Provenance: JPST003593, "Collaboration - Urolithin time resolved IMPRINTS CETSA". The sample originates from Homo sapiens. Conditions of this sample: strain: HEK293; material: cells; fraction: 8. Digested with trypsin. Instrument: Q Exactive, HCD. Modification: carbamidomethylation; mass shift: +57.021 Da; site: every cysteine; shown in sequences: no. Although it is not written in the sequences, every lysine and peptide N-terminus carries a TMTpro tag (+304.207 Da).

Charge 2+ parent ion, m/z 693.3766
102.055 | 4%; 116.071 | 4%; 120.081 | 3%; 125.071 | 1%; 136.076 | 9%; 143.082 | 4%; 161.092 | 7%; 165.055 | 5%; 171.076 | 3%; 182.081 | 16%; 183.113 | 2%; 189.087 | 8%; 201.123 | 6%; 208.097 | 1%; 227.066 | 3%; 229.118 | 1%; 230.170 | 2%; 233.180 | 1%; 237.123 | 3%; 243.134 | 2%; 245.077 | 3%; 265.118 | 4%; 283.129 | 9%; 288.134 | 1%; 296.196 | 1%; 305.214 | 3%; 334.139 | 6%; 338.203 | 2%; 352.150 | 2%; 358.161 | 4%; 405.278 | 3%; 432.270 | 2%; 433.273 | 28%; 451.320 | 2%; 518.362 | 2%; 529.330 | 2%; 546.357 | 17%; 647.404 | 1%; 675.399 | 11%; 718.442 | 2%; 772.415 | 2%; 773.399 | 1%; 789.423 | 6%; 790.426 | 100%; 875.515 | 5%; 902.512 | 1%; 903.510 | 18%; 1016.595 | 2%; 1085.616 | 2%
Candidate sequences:
#1 QLEDILSTY [99%]
Monoisotopic mass: 1384.7411 Da | Precursor error: -1.7 ppm | Backbone bonds with an ion: 8 of 8 | Protein match: Alpha-taxilin (TXLNA, P40222) | Organism: Homo sapiens | Order not shown by the fragments: none
Labelled peaks:
102.055 | 4% = Imm-E; 116.071 | 4% = ?; 120.081 | 3% = ?; 125.071 | 1% = ?; 136.076 | 9% = Imm-Y; 143.082 | 4% = ?; 161.092 | 7% = internal ST-CO; 165.055 | 5% = ?; 171.076 | 3% = internal ST-H2O; 182.081 | 16% = y1; 183.113 | 2% = internal LS-H2O; 189.087 | 8% = internal ST; 201.123 | 6% = internal LS; 208.097 | 1% = ?; 227.066 | 3% = internal ED-H2O; 229.118 | 1% = internal DI; 230.170 | 2% = ?; 233.180 | 1% = ?; 237.123 | 3% = ?; 243.134 | 2% = internal LE; 245.077 | 3% = internal ED; 265.118 | 4% = y2-H2O; 283.129 | 9% = y2; 288.134 | 1% = ?; 296.196 | 1% = ?; 305.214 | 3% = cleaved tag; 334.139 | 6% = ?; 338.203 | 2% = ?; 352.150 | 2% = y3-H2O; 358.161 | 4% = internal LED; 405.278 | 3% = a1; 432.270 | 2% = ?; 433.273 | 28% = b1; 451.320 | 2% = ?; 518.362 | 2% = a2; 529.330 | 2% = b2-NH3; 546.357 | 17% = b2; 647.404 | 1% = a3; 675.399 | 11% = b3; 718.442 | 2% = ?; 772.415 | 2% = b4-H2O; 773.399 | 1% = b4-NH3; 789.423 | 6% = ?; 790.426 | 100% = b4; 875.515 | 5% = a5; 902.512 | 1% = ?; 903.510 | 18% = b5; 1016.595 | 2% = b6; 1085.616 | 2% = b7-H2O